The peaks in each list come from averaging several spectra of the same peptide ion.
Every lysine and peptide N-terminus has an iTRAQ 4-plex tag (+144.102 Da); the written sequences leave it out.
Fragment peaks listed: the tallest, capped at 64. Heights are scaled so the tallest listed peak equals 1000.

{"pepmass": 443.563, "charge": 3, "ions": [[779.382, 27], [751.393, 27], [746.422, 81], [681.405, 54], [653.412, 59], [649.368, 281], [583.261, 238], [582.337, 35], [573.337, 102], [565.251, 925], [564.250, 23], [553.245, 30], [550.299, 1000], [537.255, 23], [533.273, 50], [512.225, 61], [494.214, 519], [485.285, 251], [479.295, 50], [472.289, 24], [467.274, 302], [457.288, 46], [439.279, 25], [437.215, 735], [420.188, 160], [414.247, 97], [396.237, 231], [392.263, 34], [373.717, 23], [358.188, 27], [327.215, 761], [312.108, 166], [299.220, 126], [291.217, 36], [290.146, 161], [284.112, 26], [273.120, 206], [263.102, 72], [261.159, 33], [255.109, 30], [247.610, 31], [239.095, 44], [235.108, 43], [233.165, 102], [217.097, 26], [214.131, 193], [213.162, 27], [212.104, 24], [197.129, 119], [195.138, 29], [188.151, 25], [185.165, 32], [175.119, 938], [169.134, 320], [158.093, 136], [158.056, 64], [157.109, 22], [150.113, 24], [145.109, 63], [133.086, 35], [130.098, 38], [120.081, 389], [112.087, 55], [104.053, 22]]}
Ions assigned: R-NH3 immonium at 112.087, F immonium at 120.081, whole tag at 145.109, y1-H2O at 157.109, y1-NH3 at 158.093, internal PV-CO at 169.134, y1 at 175.119, internal VI-CO at 185.165, internal PV at 197.129, internal VI at 213.162, internal IF-CO at 233.165, internal FD-CO at 235.108, internal IF at 261.159, internal FD at 263.102, y2-NH3 at 273.120, a1 at 284.112, y2 at 290.146, b1 at 312.108, b2-H3PO4 at 327.215, y6²⁺ at 373.717, b3-H3PO4 at 414.247, y3-NH3 at 420.188, y3 at 437.215, internal PVIF at 457.288, b4-H3PO4 at 485.285, b3-H2O at 494.214, b3 at 512.225, y4-NH3 at 533.273, y4 at 550.299, b4-H2O at 565.251, b5-H3PO4 at 582.337, b4 at 583.261, y5 at 649.368, b6-H3PO4 at 681.405, y6 at 746.422, a6 at 751.393, b6 at 779.382
Possible sequences:
* S[Phospho]ISAPVIFDR (99%)
Chemical formula: C54[13C]3H94N14[15N]O19P; Theoretical neutral mass: 1327.6659 Da; Intensity explained: 83%; Bonds covered: 8 of 9; Taxon: Mus musculus; Residues whose order the peaks leave open: I2-S3

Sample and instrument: Biological source: Mus musculus. MS/MS fragmentation: HCD.